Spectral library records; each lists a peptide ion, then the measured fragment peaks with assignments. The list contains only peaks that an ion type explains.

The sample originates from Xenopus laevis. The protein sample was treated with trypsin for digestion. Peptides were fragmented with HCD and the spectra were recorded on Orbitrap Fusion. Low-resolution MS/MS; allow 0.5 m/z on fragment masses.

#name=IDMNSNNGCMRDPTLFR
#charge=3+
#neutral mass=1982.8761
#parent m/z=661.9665
175.1,425[y1]  201.0,541[a2]  229.1,920[b2]  304.2,147[y2-H2O]  474.4,180[b4]
560.9,158[y9-H2O^2+]  598.5,228[y10^2+]  633.3,907[y5]  712.4,298[y12^2+]  748.3,317[y6]
755.6,265[y13^2+]  804.1,251[y14-H2O^2+]  812.7,326[y14^2+]  878.5,999[y15^2+]  936.1,780[y16^2+]
1549.4,31[b14]
Posterior probability: 99%